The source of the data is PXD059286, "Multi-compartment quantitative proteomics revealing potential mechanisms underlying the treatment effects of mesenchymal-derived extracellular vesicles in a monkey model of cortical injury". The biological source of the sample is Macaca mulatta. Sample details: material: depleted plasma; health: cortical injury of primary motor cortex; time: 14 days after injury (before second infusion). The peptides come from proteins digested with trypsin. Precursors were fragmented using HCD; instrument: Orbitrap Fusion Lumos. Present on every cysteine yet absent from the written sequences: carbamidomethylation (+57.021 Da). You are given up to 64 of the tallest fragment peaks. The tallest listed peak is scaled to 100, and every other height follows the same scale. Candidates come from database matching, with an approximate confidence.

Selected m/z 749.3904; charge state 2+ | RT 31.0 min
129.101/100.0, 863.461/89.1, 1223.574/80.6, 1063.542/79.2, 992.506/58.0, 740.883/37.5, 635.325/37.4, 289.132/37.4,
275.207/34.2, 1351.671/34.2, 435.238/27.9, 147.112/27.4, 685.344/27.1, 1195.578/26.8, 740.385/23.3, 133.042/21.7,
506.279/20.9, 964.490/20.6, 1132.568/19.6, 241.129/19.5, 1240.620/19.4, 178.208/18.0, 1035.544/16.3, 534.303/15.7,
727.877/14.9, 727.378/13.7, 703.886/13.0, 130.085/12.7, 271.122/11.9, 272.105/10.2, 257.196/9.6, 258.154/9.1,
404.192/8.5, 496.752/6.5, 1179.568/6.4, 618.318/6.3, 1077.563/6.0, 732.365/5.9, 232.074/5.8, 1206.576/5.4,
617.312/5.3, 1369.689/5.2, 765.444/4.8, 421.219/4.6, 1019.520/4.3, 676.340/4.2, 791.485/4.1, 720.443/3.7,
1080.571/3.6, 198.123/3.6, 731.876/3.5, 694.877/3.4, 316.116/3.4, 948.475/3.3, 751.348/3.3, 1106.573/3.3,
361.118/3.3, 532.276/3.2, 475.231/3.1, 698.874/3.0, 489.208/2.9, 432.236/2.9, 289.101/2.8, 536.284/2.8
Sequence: TRYITLDEACKK, 0.99
Formula: C64H108N18O21S | Calculated mass: 1496.7657 Da | Precursor mass error: +0.4 ppm | Measured neutral mass: 1496.766 Da | Stretches of unproven order: T5-D7
Fragment matches: 147.112 = y1, 275.207 = y2, 435.238 = y3, 506.279 = y4, 635.325 = y5, 964.490 = y8, 1077.563 = y9, 1240.620 = y10, 698.874 = y11++, 258.154 = b2, 421.219 = b3, 534.303 = b4, 863.461 = b7, 432.236 = b7++, 992.506 = b8, 496.752 = b8++, 1063.542 = b9, 532.276 = b9++, 1223.574 = b10, 1351.671 = b11, 676.340 = b11++, 129.101 = y1-H2O, 130.085 = y1-NH3, 257.196 = y2-H2O, 617.312 = y5-H2O, 241.129 = b2-NH3, 404.192 = b3-NH3, 618.318 = b5-NH3, 1035.544 = a9, 1195.578 = a10, 740.385 = parent-H2O++, 740.883 = parent-NH3++, 232.074 = AC internal, 289.132 = CK internal, 316.116 = DEA internal, 361.118 = EAC internal, 133.042 = imm. C(cam)